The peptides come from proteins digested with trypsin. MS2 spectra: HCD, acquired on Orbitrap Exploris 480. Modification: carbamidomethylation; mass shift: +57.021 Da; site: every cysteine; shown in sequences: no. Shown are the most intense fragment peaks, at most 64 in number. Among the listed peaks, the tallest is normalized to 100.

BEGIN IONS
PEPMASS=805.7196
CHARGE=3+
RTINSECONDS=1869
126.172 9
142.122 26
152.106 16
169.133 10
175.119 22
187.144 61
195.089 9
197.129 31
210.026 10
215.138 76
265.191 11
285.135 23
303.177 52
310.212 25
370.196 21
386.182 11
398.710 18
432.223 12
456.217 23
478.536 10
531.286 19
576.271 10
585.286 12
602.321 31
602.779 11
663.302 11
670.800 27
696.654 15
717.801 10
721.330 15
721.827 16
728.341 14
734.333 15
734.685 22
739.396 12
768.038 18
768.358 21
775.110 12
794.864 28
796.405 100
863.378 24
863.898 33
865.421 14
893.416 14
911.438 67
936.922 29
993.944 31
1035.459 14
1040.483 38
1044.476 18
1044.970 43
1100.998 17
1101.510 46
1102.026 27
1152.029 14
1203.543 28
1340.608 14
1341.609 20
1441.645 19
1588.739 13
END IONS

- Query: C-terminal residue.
  R, that is, arginine.

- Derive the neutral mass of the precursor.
  2414.137 Da, calculated as (m/z − 1.00728) × 3.

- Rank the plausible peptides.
  LTLTNFHFTHYEN(deam)GHAVEQR
Match probability: 99%

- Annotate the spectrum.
  175.119 is y1; 187.144 is a2; 195.089 is internal GH; 197.129 is b2-H2O; 215.138 is b2; 285.135 is internal FH; 303.177 is y2; 310.212 is b3-H2O; 370.196 is y6++; 386.182 is internal HFT; 398.710 is y7++; 432.223 is y3; 456.217 is y8++; 531.286 is y4; 602.321 is y5; 670.800 is y11++; 721.330 is y12++; 721.827 is y12++ iso1; 739.396 is y6; 794.864 is y13++; 796.405 is y7; 863.378 is y14++; 893.416 is y8-H2O; 911.438 is y8; 936.922 is y15++; 993.944 is y16++; 1035.459 is y17-H2O++; 1040.483 is y9; 1044.476 is y17++; 1044.970 is y17++ iso1; 1100.998 is y18++; 1203.543 is y10; 1340.608 is y11; 1341.609 is y11 iso1; 1441.645 is y12; 1588.739 is y13

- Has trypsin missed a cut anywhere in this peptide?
  Count: 0.

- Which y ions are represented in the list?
  y1, y2, y3, y4, y5, y6, y7, y8, y9, y10, y11, y12, y13, y14, y15, y16, y17 and y18.

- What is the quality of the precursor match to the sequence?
  That is an error of -1.4 ppm, since the calculated m/z is 805.7207.

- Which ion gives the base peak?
  m/z 796.405 corresponds to y7, i.e. the last 7 residues (GHAVEQR), charge 1+.